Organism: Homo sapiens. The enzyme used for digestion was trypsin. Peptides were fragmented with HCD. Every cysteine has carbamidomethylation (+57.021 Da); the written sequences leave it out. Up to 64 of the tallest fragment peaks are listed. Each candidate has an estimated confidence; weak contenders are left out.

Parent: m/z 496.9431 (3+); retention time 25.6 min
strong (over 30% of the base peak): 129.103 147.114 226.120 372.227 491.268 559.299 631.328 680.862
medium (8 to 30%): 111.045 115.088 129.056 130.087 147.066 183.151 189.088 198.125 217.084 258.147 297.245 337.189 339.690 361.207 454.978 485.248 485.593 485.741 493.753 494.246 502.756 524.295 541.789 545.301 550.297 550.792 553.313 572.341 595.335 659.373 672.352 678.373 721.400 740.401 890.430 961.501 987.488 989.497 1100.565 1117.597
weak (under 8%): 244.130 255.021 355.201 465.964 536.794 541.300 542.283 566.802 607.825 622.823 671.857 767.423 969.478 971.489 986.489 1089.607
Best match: KVERSETSSLPQK - high, 99%
Theoretical neutral mass: 1487.7944 Da
Bonds covered: 9 of 12
Source protein: Cilia- and flagella-associated protein 36 (CFAP36, Q96G28)
Residues: 230-242
Order not shown by the fragments: R4-T7
Fragment annotation: y1 = 147.114; y3 = 372.227; y5 = 572.341; y6 = 659.373; y10++ = 566.802; y11++ = 631.328; y12++ = 680.862; b9++ = 502.756; b10 = 1117.597; b10++ = 559.299; b11++ = 607.825; b12++ = 671.857; y1-H2O = 129.103; y1-NH3 = 130.087; y2-NH3 = 258.147; y3-NH3 = 355.201; y12-NH3++ = 672.352; b9-H2O = 986.489; b9-NH3 = 987.488; b9-H2O++ = 493.753; b9-NH3++ = 494.246; b10-NH3 = 1100.565; b10-H2O++ = 550.297; b10-NH3++ = 550.792; p-NH3+++ = 491.268; int(TS) = 189.088; int(PQ-CO) = 198.125; int(SE) = 217.084; int(PQ) = 226.120